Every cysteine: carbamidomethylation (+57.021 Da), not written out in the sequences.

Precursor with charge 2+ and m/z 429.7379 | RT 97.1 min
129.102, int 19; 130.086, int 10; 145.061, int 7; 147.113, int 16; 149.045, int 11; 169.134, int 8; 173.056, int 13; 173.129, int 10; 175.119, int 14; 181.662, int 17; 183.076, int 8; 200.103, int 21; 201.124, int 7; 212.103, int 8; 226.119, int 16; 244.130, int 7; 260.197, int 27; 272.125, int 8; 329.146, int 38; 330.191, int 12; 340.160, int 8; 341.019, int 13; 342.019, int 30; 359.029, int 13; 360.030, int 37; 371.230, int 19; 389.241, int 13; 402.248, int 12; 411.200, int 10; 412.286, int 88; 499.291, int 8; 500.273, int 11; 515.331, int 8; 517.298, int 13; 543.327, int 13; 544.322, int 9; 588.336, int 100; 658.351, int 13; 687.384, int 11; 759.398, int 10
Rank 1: VTDSPALR
Chance of being right: 0.90
Modified residues: none | Chemical formula: C36H63N11O13 | Monoisotopic mass: 857.4607 Da | Explained intensity: 9% | Bonds covered: 4 of 7 | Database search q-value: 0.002 | From protein: CRISPR system Cms protein Csm5 (csm5, P9WJF5) | Protein positions: 207-214 | Observed mass: 857.461 Da
Annotated peaks: 175.12 y1+ +R; 543.33 y5+; 658.35 y6+ +D; 759.40 y7+ +T; 201.12 b2+ +VT; 173.13 a2+
Likely interfering peptide: DGVAQELK (2+), giving 147.11 y1+; 173.06 b2+; 260.20 y2+; 272.13 b3+; 389.24 y3+; 517.30 y4+; 588.34 y5+

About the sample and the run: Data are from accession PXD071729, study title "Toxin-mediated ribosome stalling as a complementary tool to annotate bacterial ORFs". The biological material was derived from Mycobacterium tuberculosis H37Rv. Digested with trypsin. MS instrument: Orbitrap Eclipse.